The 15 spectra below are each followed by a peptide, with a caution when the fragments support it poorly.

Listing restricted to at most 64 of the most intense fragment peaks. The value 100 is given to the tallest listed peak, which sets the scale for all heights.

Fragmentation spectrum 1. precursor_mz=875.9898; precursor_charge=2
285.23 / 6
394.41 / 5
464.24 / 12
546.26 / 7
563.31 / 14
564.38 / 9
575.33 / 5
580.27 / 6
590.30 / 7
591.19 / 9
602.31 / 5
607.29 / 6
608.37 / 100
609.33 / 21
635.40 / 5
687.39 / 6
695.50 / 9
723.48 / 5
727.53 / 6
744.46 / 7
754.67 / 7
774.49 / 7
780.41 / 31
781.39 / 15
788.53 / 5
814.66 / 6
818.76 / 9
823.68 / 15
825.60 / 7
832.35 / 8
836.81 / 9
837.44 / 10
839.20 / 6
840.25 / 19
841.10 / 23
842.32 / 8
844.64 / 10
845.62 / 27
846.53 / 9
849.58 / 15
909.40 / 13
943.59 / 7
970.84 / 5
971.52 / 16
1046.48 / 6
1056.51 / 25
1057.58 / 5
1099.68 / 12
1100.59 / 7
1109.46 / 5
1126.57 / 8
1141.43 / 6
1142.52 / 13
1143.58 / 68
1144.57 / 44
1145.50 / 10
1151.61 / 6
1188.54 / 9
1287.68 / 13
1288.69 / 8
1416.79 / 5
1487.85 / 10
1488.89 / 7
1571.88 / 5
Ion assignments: y(3) at 394.41, b(4) at 464.24, b(5)-NH3 at 546.26, b(5) at 563.31, y(5)-H2O at 590.30, y(5) at 608.37, y(5) 13C at 609.33, y(11)-H2O²⁺ at 635.40, b(6) at 695.50, y(6) at 723.48, y(13)²⁺ at 744.46, y(7) at 780.41, y(7) 13C at 781.39, y(8) at 909.40, a(8) at 943.59, b(8) at 971.52, y(9) at 1056.51, y(9) 13C at 1057.58, b(10)-NH3 at 1126.57, b(10) at 1143.58, b(10) 13C at 1144.57, y(10) at 1188.54, y(11) at 1287.68, y(11) 13C at 1288.69, y(12) at 1416.79, y(13) at 1487.85, y(13) 13C at 1488.89
Peptide: TR(+6.02)AEVK(+4.03)FEGDTLVNR(+6.02), fairly high

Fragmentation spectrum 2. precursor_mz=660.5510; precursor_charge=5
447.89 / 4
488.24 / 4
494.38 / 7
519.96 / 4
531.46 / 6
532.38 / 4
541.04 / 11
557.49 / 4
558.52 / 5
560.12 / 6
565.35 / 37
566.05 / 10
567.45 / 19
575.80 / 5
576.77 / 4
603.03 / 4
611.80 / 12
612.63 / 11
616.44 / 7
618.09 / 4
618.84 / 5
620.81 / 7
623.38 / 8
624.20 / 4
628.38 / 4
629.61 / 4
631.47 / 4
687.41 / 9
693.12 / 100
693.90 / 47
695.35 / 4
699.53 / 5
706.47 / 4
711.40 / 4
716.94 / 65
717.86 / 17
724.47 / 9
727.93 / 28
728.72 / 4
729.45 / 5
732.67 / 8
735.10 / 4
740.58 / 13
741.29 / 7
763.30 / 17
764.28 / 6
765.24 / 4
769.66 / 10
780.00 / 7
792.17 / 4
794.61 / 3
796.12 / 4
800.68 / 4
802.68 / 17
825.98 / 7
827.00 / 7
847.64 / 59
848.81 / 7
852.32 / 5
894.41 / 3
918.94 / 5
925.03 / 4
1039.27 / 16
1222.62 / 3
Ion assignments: b(13)²⁺ at 541.04, y(22)³⁺ at 693.12, b(9)-H2O at 706.47, y(23)³⁺ at 716.94, b(9) at 724.47, y(14)²⁺ at 727.93, y(24)³⁺ at 740.58, y(15)²⁺ at 763.30, y(25)³⁺ at 769.66, y(26)³⁺ at 802.68, y(17)²⁺ at 847.64, b(11) at 894.41, y(22)²⁺ at 1039.27
Peptide: LASVPAGGAVAVSAAPGSAAPAAGSAPAAAEEK(+8.01)K(+8.01)DEK(+8.01), fairly high

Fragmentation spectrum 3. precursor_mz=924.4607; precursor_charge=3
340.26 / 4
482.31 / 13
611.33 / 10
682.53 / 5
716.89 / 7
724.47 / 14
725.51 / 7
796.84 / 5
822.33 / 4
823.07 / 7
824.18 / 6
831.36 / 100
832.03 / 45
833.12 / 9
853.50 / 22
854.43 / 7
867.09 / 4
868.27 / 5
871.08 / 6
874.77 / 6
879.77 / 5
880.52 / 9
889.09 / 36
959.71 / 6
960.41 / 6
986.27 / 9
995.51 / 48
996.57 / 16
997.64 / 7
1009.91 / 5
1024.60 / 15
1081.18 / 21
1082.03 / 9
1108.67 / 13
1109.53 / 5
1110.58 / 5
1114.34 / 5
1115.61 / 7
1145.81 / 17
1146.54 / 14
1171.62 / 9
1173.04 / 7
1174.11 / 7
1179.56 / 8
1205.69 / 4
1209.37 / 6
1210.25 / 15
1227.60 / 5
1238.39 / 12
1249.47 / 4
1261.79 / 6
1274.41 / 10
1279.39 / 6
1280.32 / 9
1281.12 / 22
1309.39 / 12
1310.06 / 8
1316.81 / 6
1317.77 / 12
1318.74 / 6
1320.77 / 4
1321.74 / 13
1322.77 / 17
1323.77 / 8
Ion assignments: y(6) at 482.31, y(7) at 611.33, y(8) at 724.47, y(8) 13C at 725.51, b(14)²⁺ at 796.84, b(15)²⁺ at 832.03, y(9) at 853.50, y(9) 13C at 854.43, b(16)²⁺ at 889.09, y(11) at 995.51, y(11) 13C at 996.57, b(19)²⁺ at 1024.60, b(20)²⁺ at 1081.18, y(12) at 1108.67, y(12) 13C at 1109.53, b(21)²⁺ at 1145.81, y(13) at 1179.56, b(24)²⁺ at 1238.39, b(11) at 1249.47, b(26)²⁺ at 1309.39
Peptide: NK(+8.01)SEDSTK(+8.01)DDIDLDALAAEIEGAGAAK(+8.01), high

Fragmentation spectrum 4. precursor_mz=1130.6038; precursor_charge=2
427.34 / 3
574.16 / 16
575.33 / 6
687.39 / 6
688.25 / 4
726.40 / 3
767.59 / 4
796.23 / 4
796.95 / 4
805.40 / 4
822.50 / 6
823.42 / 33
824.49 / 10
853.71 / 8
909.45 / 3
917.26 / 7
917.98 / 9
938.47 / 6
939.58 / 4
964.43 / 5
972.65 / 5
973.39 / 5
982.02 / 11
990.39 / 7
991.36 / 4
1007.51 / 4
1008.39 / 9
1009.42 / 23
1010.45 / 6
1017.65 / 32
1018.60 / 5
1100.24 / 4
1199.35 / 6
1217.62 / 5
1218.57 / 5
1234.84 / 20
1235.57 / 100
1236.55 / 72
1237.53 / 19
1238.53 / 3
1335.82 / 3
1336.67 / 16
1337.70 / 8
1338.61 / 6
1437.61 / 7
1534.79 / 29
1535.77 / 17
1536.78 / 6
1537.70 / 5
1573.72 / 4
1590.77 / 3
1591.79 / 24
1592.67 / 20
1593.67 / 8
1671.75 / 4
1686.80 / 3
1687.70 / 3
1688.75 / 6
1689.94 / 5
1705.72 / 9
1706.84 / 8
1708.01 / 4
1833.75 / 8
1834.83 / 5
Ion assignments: y(4) at 574.16, y(4) 13C at 575.33, y(5) at 687.39, b(8) at 726.40, y(14)²⁺ at 796.23, y(6) or b(9) at 823.42, y(15)²⁺ at 853.71, y(7) at 938.47, y(7) 13C at 939.58, y(18)²⁺ at 982.02, b(11)-H2O at 1007.51, b(11)-NH3 or y(19)-H2O²⁺ at 1008.39, y(8) at 1009.42, y(8) 13C at 1010.45, y(19)²⁺ at 1017.65, y(10)-H2O at 1217.62, y(10) at 1235.57, y(10) 13C at 1236.55, y(11) at 1336.67, y(11) 13C at 1337.70, y(13) at 1534.79, y(13) 13C at 1535.77, y(14) at 1591.79, y(14) 13C at 1592.67, b(17) at 1686.80, y(15)-NH3 at 1688.75, y(15)-NH3 13C at 1689.94, y(15) at 1705.72, y(15) 13C at 1706.84
Peptide: IIAEGANGPTTPEADK(+8.01)IFLER(+10.01), high

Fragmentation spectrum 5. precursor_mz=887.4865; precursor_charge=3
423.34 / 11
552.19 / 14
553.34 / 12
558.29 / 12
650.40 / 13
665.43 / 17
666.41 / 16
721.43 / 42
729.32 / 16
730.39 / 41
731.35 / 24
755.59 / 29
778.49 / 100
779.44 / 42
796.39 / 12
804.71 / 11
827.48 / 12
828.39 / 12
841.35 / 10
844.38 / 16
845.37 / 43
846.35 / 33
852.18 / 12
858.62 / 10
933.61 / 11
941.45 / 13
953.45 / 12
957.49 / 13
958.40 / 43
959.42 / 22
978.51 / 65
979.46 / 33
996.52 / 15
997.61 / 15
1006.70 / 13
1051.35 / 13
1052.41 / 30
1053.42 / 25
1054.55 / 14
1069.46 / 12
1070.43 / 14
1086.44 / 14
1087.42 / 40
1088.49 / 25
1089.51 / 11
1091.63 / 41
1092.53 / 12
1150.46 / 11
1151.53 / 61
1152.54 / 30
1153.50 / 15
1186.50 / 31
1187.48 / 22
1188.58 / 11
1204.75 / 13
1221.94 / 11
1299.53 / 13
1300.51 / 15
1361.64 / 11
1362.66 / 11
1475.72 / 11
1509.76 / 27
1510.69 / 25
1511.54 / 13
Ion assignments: y(8)²⁺ at 423.34, y(5) at 558.29, y(12)²⁺ at 650.40, y(7) at 730.39, y(7) 13C at 731.35, y(14)²⁺ at 755.59, b(15)-H2O²⁺ at 778.49, y(8) at 845.37, b(16)²⁺ at 852.18, y(24)³⁺ at 858.62, y(18)²⁺ at 933.61, b(9) at 953.45, y(9) at 958.40, y(9) 13C at 959.42, b(10) or b(20)²⁺ at 1052.41, y(10)-H2O at 1069.46, y(10)-NH3 at 1070.43, y(10) at 1087.42, y(10) 13C at 1088.49, b(11) at 1151.53, b(11) 13C at 1152.54, y(11) at 1186.50, y(11) 13C at 1187.48, y(12) at 1299.53, b(13) at 1361.64, b(13) 13C at 1362.66, y(14) at 1509.76, y(14) 13C at 1510.69
Peptide: SK(+4.03)GEELFTGVVPILVELDGDVNGHK(+4.03), high

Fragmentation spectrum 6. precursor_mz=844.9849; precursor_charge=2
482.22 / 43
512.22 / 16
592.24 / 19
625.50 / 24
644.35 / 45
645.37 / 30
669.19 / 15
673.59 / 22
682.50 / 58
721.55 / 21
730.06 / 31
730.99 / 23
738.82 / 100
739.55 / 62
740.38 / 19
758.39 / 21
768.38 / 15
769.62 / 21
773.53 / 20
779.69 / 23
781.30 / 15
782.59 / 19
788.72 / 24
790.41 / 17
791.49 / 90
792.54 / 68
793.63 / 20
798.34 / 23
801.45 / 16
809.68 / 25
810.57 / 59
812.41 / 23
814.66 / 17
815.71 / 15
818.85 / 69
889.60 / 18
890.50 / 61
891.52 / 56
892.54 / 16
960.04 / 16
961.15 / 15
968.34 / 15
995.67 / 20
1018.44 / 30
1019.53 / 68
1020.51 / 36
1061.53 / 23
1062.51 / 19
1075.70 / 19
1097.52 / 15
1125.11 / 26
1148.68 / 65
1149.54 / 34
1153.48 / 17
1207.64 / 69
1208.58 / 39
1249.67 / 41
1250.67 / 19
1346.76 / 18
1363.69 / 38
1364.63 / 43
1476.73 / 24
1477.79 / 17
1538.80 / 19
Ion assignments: y(4) at 482.22, y(10)²⁺ at 625.50, y(5) at 644.35, y(11)²⁺ at 682.50, y(12)²⁺ at 738.82, y(6)-H2O at 773.53, b(7)-H2O at 781.30, y(6) at 791.49, y(7) at 890.50, y(8) at 1019.53, y(8) 13C at 1020.51, y(9) at 1148.68, y(9) 13C at 1149.54, b(10) at 1207.64, b(10) 13C at 1208.58, y(10) at 1249.67, y(10) 13C at 1250.67, y(11) at 1363.69, y(12) at 1476.73, y(12) 13C at 1477.79, b(13) at 1538.80
Peptide: LVINTEEVFR(+6.02)PYAK(+4.03), high

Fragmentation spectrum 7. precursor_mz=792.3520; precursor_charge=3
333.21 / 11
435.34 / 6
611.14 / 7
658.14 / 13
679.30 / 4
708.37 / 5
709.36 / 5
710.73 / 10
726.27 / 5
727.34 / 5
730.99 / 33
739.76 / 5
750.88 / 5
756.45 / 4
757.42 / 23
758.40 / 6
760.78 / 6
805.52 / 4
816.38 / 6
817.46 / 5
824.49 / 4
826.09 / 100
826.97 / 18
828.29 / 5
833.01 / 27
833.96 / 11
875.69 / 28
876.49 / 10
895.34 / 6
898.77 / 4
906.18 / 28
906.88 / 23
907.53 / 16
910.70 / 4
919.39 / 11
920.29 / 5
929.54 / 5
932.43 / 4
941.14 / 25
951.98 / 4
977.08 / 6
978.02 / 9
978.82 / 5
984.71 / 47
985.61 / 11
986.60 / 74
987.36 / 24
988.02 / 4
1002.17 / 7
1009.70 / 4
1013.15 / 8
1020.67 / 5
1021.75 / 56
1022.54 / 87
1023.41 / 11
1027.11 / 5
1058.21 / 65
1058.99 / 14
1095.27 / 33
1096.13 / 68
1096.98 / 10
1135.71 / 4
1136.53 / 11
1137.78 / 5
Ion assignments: b(3) at 333.21, y(3) at 435.34, y(16)³⁺ at 658.14, y(5) at 679.30, y(12)²⁺ at 710.73, y(18)³⁺ or b(19)³⁺ at 730.99, y(6) at 816.38, b(7) at 826.09, b(7) 13C at 826.97, y(14)²⁺ at 833.01, y(15)²⁺ at 906.88, y(7) at 929.54, y(16)²⁺ at 986.60, y(17)-H2O²⁺ at 1013.15, y(17)²⁺ at 1021.75, y(18)²⁺ at 1095.27
Peptide: NAFAC(+57.02)FDEEASGFIHEDHLR(+10.01), high

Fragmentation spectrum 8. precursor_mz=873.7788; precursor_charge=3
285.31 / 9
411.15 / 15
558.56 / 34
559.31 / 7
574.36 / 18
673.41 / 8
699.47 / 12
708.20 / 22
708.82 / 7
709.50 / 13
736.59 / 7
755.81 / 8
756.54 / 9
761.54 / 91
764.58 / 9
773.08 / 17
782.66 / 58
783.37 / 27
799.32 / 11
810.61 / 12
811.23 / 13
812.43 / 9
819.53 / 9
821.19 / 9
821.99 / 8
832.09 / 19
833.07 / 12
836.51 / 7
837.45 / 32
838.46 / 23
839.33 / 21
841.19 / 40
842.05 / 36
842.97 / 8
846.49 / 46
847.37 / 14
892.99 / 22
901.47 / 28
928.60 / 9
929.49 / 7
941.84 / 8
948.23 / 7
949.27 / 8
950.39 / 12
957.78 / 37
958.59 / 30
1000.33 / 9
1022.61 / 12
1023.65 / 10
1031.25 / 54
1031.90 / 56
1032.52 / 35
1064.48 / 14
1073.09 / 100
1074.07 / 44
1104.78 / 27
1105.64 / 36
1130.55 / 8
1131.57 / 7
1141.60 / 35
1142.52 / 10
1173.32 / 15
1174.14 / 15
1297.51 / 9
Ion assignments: b(3) at 411.15, y(5) at 574.36, y(6) at 673.41, y(12)-H2O²⁺ at 699.47, y(12)²⁺ at 708.82, y(13)²⁺ at 773.08, y(7)-NH3 at 819.53, y(7) at 836.51, y(14)²⁺ at 837.45, y(15)²⁺ at 901.47, y(8) at 950.39, y(16)²⁺ at 957.78, y(17)-H2O²⁺ at 1022.61, y(17)²⁺ at 1031.90
Peptide: C(+57.02)LHM(+15.99)FLQEEAIDR(+10.01)NYVPGK(+8.01)VR(+10.01), high

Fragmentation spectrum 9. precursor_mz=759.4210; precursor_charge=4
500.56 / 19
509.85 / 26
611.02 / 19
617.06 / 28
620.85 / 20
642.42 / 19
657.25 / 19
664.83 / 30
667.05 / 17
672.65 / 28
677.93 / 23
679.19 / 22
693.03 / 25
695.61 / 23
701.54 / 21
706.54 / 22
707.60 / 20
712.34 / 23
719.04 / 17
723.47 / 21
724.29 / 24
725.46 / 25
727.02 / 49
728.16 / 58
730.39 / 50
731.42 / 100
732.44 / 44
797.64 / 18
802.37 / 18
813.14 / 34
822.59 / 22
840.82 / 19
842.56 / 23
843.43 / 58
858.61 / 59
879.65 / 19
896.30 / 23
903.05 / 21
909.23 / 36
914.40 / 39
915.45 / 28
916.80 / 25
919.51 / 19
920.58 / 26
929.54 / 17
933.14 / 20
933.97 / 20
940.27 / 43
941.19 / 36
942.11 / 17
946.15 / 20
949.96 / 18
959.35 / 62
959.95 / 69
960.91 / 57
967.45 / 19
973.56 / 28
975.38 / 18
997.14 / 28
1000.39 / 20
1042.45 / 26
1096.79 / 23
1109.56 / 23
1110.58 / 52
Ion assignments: b(10)²⁺ or b(15)³⁺ at 509.85, y(6)-H2O at 712.34, y(6) at 730.39, b(21)³⁺ at 731.42, y(7) at 843.43, y(15)²⁺ at 858.61, y(16)²⁺ at 909.23, y(8) at 914.40, y(8) 13C at 915.45, b(18)²⁺ at 940.27, y(17)²⁺ at 959.95, b(19)²⁺ at 997.14, y(9) at 1042.45, b(21)²⁺ at 1096.79
Peptide: TSPK(+8.01)PAVVETVTTAK(+8.01)PQQIQALMDEVTK(+8.01), high

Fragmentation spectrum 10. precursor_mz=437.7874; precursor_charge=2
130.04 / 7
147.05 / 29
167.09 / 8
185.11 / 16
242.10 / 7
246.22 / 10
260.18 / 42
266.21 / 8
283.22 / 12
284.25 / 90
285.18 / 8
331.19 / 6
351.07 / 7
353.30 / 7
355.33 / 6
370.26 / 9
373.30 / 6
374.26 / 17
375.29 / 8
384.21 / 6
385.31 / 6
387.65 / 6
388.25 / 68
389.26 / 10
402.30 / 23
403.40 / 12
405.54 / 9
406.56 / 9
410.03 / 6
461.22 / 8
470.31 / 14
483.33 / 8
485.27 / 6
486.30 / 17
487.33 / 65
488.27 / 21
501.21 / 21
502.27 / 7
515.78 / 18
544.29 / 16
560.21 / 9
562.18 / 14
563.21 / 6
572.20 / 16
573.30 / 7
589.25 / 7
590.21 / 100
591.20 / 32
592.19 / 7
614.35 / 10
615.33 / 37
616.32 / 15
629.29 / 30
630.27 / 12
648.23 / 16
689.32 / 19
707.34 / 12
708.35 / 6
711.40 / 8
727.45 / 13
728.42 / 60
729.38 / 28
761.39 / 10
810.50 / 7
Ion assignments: y(1)-NH3 at 130.04, y(1) at 147.05, y(2)-H2O at 242.10, b(2) at 246.22, y(2) at 260.18, y(3) at 331.19, b(3) at 374.26, y(4) at 388.25, y(4) 13C at 389.26, b(4)-NH3 at 470.31, b(4) at 487.33, b(4) 13C at 488.27, y(5) at 501.21, y(5) 13C at 502.27, b(5) at 544.29, b(6) at 615.33, b(6) 13C at 616.32, y(6) at 629.29, y(6) 13C at 630.27, b(7)-NH3 at 711.40, b(7) at 728.42, b(7) 13C at 729.38, y(7) at 761.39
Peptide: LK(+4.03)QIGALQ, high

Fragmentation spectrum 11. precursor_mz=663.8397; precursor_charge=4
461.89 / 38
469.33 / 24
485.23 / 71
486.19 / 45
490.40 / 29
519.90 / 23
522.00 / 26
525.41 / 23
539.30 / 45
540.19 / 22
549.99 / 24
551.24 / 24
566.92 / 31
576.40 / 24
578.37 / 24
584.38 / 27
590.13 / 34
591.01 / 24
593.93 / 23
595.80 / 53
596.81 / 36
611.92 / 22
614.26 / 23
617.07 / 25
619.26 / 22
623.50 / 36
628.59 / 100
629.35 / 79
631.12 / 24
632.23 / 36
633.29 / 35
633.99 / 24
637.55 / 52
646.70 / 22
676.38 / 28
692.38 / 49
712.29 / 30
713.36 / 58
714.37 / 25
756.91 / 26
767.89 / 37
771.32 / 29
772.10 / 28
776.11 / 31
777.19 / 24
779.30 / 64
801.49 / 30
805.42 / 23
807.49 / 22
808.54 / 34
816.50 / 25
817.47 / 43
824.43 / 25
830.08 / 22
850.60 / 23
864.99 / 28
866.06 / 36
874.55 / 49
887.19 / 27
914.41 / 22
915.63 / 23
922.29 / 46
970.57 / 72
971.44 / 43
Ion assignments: y(5) at 469.33, y(10)²⁺ at 490.40, b(5) at 614.26, y(7) at 712.29, b(6) at 713.36, b(6) 13C at 714.37, y(15)²⁺ at 801.49, b(16)²⁺ at 866.06, b(17)²⁺ at 914.41, y(9) or y(18)²⁺ at 922.29, y(19)²⁺ at 970.57
Peptide: YKGQHVPGSPFQFTVGPLGE(+57.02)GGAHK, very low; YKGQHVPGSPFQFTVGPLGEGGAH(+57.02)K, very low
Too few site-determining ions to place the modification firmly.

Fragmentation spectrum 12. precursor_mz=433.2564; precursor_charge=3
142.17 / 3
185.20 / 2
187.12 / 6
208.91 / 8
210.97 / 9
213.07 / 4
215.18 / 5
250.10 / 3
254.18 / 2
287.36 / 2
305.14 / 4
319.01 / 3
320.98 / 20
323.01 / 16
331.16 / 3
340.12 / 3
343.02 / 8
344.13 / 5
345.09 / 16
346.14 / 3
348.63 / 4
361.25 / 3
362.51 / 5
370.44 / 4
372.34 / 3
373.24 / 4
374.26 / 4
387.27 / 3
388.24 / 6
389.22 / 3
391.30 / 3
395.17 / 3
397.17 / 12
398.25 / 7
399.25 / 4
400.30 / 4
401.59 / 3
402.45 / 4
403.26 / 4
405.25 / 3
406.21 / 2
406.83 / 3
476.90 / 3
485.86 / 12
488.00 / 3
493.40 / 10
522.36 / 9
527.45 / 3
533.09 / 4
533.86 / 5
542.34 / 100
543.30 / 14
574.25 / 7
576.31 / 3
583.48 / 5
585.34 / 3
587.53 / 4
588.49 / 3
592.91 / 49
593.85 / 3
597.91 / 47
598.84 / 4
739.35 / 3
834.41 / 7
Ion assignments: a(2) at 187.12, b(2) at 215.18, y(4)-NH3 at 397.17, y(8)²⁺ at 485.86, b(8)²⁺ at 493.40, y(9)²⁺ at 542.34, y(5) at 574.25, y(10)²⁺ at 592.91, y(7) at 834.41
Peptide: LTLK(+8.01)FIC(+57.02)TTGK(+8.01), high

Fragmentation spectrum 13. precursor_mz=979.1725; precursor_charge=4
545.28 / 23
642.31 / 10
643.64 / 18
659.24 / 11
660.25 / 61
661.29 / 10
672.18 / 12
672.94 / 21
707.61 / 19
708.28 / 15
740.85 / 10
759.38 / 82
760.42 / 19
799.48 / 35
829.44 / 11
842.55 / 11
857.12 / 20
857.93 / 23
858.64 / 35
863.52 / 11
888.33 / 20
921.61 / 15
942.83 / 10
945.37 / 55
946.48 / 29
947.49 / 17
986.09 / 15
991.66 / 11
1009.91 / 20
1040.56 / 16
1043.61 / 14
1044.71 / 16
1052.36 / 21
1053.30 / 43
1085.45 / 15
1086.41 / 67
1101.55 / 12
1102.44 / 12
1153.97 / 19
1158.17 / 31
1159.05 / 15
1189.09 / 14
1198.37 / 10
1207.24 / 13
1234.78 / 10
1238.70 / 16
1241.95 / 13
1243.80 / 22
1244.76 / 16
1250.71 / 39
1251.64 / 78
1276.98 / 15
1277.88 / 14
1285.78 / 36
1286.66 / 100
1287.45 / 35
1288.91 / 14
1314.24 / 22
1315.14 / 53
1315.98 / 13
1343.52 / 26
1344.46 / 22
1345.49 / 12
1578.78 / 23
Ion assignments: y(4) at 545.28, y(5)-H2O at 642.31, y(5) at 660.25, y(5) 13C at 661.29, y(6) at 759.38, y(6) 13C at 760.42, b(13)²⁺ at 799.48, a(7) at 829.44, b(14)²⁺ at 857.12, y(16)²⁺ or b(23)³⁺ at 857.93, y(7) at 888.33, b(15)²⁺ at 921.61, y(8) at 945.37, y(8) 13C at 946.48, b(16)²⁺ at 986.09, b(17)²⁺ at 1043.61, y(21)²⁺ or b(9) at 1101.55, b(20)²⁺ at 1158.17, b(22)²⁺ at 1250.71, b(23)-H2O²⁺ at 1276.98, b(23)²⁺ at 1285.78, y(12) at 1343.52, y(12) 13C at 1344.46
Peptide: K(+8.01)VDVDEYDENK(+8.01)FVDEEDGGDGQAGPDEGEVDSC(+57.02)LR(+10.01), high

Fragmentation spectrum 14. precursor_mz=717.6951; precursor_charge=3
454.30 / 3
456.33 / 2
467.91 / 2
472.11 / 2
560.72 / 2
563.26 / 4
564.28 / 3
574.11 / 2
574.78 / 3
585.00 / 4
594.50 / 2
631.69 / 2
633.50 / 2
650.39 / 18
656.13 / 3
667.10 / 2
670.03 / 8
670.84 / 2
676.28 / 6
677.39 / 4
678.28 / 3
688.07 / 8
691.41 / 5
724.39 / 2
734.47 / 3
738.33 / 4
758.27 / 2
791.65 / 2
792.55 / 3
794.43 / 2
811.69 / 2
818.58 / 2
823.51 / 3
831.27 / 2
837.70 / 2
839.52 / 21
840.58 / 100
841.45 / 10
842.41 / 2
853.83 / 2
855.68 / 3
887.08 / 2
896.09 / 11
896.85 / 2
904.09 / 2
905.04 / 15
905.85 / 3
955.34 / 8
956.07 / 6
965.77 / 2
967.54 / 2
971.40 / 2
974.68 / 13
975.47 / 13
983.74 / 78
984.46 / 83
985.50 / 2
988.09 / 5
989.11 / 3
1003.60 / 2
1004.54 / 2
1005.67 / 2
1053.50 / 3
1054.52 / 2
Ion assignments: b(5) at 472.11, y(18)-H2O³⁺ at 650.39, y(19)-H2O³⁺ at 688.07, y(13)²⁺ at 734.47, b(16)-H2O²⁺ at 839.52, y(15)²⁺ at 840.58, y(16)-H2O²⁺ at 896.09, y(16)²⁺ at 905.04, y(18)²⁺ at 984.46, y(9) at 1053.50, y(9) 13C at 1054.52
Peptide: AIGTEPDSDVLSEIMHSFAK(+4.03), high

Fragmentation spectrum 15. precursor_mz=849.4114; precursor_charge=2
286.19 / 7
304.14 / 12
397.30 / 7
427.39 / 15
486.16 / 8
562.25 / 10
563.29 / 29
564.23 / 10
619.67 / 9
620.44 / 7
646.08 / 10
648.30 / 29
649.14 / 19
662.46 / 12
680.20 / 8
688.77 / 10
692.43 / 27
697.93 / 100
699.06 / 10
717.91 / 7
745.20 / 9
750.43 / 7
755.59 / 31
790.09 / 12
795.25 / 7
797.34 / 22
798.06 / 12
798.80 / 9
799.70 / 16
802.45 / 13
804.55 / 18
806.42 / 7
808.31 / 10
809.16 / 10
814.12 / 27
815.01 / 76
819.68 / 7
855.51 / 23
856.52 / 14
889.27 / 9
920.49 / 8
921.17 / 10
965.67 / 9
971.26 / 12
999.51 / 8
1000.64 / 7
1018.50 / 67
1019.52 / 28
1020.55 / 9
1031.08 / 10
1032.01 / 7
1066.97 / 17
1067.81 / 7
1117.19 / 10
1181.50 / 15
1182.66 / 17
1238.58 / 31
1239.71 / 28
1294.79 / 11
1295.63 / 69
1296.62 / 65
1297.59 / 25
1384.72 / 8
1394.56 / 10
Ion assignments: b(3)-H2O at 286.19, b(3) at 304.14, y(3) at 427.39, y(4) at 563.29, y(4) 13C at 564.23, y(10)²⁺ at 648.30, b(7) at 680.20, y(5) at 692.43, y(11)²⁺ at 697.93, y(12)²⁺ at 755.59, y(13)²⁺ at 798.80, y(6) at 855.51, y(6) 13C at 856.52, y(7) at 1018.50, y(7) 13C at 1019.52, y(8) at 1181.50, y(9) at 1238.58, y(9) 13C at 1239.71, y(10) at 1295.63, y(10) 13C at 1296.62, b(12) at 1384.72, y(11) at 1394.56
Peptide: TSDVGGYYYEK(+8.01)IER(+10.01), high

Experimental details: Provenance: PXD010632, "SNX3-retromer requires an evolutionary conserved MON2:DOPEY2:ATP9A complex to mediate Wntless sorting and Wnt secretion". The biological source of the sample is Homo sapiens. Recorded for this sample: strain: RPE-1; material: cell lysate; extract: GFP nanotrap immunoprecipitation; silac channels: GFP (light), GFP-SNX3 (medium), GFP-SNX12 (heavy). Proteins were cut into peptides with trypsin. Peptides were fragmented with CID and the spectra were recorded on LTQ Orbitrap Velos. The fragment scans are low resolution (about ±0.5 m/z).